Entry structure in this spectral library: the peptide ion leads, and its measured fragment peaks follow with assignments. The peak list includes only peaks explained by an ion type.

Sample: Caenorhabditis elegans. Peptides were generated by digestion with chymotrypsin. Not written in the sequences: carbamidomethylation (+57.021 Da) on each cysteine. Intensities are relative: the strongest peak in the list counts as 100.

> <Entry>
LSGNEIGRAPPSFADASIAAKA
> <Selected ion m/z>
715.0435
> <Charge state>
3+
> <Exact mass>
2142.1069
pk 173.13 100 [a2], pk 183.11 19 [b2-H2O], pk 200.14 51 [y2-H2O], pk 218.15 67 [y2],
pk 240.13 22 [b3-H2O], pk 244.09 23 [int. NE], pk 271.18 29 [y3-H2O], pk 289.19 45 [y3],
pk 301.11 26 [int. GNE], pk 343.20 21 [y4-NH3], pk 360.23 58 [y4], pk 372.19 19 [b4],
pk 388.15 20 [int. SGNE], pk 473.31 23 [y5], pk 501.23 25 [b5], pk 560.34 26 [y6],
pk 615.28 30 [int. PPSFAD], pk 631.38 21 [y7], pk 746.41 25 [y8], pk 817.44 29 [y9],
pk 821.95 33 [y17++], pk 827.44 51 [b8], pk 870.48 46 [a9], pk 881.45 32 [b9-NH3],
pk 898.48 73 [b9], pk 964.51 19 [y10], pk 1148.60 45 [y12], pk 1179.62 23 [b12],
pk 1245.64 25 [y13], pk 1529.82 39 [y16], pk 1555.79 29 [a16], pk 1583.78 28 [b16],
pk 1943.00 46 [y20], pk 2030.04 50 [y21]
Est. probability: 99%

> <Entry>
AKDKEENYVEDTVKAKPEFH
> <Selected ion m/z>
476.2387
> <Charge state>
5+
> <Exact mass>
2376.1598
pk 156.08 100 [y1], pk 183.11 16 [b2-NH3], pk 200.14 23 [b2], pk 265.12 20 [y4++],
pk 328.11 18 [int. EDT-H2O], pk 346.12 12 [int. EDT], pk 352.87 17 [y9+++], pk 374.17 20 [int. PEF],
pk 489.73 17 [b8++], pk 502.22 11 [int. DKEE], pk 529.24 87 [y4], pk 639.32 10 [y5-H2O],
pk 657.34 33 [y5], pk 728.37 50 [y6], pk 815.39 11 [b7], pk 856.47 72 [y7],
pk 978.46 18 [b8], pk 1171.61 21 [y10], pk 1282.65 25 [y11-H2O], pk 1300.65 47 [y11],
pk 1399.72 14 [y12]
Est. probability: 99%